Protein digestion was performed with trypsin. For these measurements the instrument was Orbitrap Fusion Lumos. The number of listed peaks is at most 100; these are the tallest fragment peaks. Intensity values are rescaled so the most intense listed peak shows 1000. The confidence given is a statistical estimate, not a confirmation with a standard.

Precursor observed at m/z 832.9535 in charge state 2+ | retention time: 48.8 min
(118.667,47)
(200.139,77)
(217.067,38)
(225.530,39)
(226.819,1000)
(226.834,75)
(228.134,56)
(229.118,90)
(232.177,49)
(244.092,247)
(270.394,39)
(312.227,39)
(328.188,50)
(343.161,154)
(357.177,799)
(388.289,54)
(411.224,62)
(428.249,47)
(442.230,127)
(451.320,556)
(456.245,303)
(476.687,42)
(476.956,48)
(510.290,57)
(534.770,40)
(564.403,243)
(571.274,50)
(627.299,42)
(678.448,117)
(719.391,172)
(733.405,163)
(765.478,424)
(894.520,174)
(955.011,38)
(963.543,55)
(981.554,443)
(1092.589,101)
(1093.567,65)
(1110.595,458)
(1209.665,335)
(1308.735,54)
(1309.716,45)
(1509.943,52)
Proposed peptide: IDQVVESESNLK(tmtpro) [99%]
Modified residues: a TMTpro tag on K12
Precursor error: -1.7 ppm
Share of listed intensity explained: 69%
Bonds covered: 10 of 11
Observed mass: 1663.892 Da
Labelled peaks: 200.139: QV-CO internal, 228.134: QV internal, 229.118: b2, 244.092: DQ internal, 328.188: VVE internal, 343.161: DQV internal, 357.177: b3, 428.249: a4, 442.230: DQVV internal, 451.320: y1, 456.245: b4, 564.403: y2, 678.448: y3, 765.478: y4, 894.520: y5, 963.543: y6-H2O, 981.554: y6, 1092.589: y7-H2O, 1093.567: y7-NH3, 1110.595: y7, 1209.665: y8, 1308.735: y9